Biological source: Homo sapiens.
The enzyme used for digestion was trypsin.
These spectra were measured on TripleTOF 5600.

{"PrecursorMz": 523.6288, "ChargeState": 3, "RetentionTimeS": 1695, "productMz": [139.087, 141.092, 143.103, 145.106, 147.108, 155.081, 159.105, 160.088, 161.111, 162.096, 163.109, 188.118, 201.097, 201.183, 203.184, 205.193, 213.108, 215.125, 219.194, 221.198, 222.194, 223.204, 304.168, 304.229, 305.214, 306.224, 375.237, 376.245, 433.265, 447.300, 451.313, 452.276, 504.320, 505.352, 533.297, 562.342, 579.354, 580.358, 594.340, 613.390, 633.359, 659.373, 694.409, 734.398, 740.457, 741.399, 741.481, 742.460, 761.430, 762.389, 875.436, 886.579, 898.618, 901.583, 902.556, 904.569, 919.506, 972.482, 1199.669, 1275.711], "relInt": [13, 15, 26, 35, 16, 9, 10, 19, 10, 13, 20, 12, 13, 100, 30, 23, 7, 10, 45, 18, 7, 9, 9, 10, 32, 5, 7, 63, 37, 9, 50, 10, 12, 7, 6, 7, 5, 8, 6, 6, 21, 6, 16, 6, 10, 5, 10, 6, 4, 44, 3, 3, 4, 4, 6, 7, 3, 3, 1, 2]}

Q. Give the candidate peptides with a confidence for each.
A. [iTRAQ8plex]-QAEELNEK[iTRAQ8plex] [99%]

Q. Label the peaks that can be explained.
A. 451.31 [y(1)]; 580.36 [y(2)]; 694.41 [y(3)]; 533.30 [y(6)(2+)]; 433.27 [b(1)]; 633.36 [b(3)]; 762.39 [b(4)]; 562.34 [y(2)-H2O]; 919.51 [y(5)-NH3]; 972.48 [b(6)-NH3]; 734.40 [a(4)]; 305.21 [intact tag]

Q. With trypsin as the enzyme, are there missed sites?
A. No.

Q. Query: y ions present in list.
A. y1, y2, y3 and y6.